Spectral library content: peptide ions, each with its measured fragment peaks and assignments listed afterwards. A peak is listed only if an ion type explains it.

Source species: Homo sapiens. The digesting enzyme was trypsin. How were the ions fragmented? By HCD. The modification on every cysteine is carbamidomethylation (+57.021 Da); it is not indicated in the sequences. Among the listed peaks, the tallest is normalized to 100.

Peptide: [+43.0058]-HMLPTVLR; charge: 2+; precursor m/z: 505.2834
181.071 <24> [b1]
271.176 <2> [y2-NH3]
280.164 <1> [int PTV-H2O]
284.117 <3> [a2]
288.201 <1> [y2]
293.188 <1> [y5++]
298.176 <3> [int PTV]
312.111 <27> [b2]
411.259 <1> [int LPTV]
425.197 <1> [b3]
488.317 <2> [y4]
496.774 <1> [precursor-NH3++]
567.360 <3> [y5-H2O]
568.343 <4> [y5-NH3]
585.370 <100> [y5]
681.430 <1> [y6-NH3]
698.453 <43> [y6]
829.494 <47> [y7]
Reliability: 0.99

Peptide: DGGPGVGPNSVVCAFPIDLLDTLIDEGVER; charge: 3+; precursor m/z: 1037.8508
215.139 <6> [int TL]
229.119 <10> [int ID]
254.150 <7> [int PGV]
269.125 <6> [int GPN]
287.135 <7> [y2-NH3]
304.161 <14> [y2]
326.171 <100> [int PID]
342.201 <4> [int IDL]
368.193 <8> [int VGPN]
379.143 <7> [int CAF]
384.151 <10> [b5]
403.230 <6> [y3]
439.256 <27> [int PIDL]
455.223 <18> [a6]
460.252 <34> [y4]
465.210 <10> [b6-H2O]
473.239 <11> [int FPID]
483.220 <36> [b6]
540.246 <9> [b7]
552.343 <11> [int PIDLL]
571.285 <7> [y5-H2O]
589.294 <53> [y5]
667.365 <22> [int PIDLLD]
704.320 <64> [y6]
817.405 <93> [y7]
919.426 <14> [b11-H2O]
930.492 <32> [y8]
937.435 <13> [b11]
1018.489 <9> [b12-H2O]
1031.539 <43> [y9]
1128.544 <12> [y10-H2O]
1146.566 <78> [y10]
1241.627 <6> [y11-H2O]
1249.554 <8> [b14-H2O]
1259.649 <39> [y11]
1267.567 <18> [b14]
1372.733 <15> [y12]
1396.633 <13> [b15-H2O]
1414.636 <36> [b15]
1487.758 <21> [y13]
1600.830 <6> [y14]
1697.896 <33> [y15]
Reliability: 0.99

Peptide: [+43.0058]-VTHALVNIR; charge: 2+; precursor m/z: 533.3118
209.103 <8> [int HA]
211.118 <5> [int TH-CO]
239.113 <16> [int TH]
310.150 <6> [int THA]
353.191 <5> [a3]
363.175 <3> [b3-H2O]
381.186 <12> [b3]
402.245 <8> [y3]
411.750 <61> [y7++]
452.224 <11> [b4]
462.273 <32> [y8++]
501.313 <19> [y4]
524.302 <5> [precursor-H2O++]
537.313 <9> [a5]
565.306 <4> [b5]
614.397 <47> [y5]
685.434 <100> [y6]
822.493 <28> [y7]
Reliability: 0.99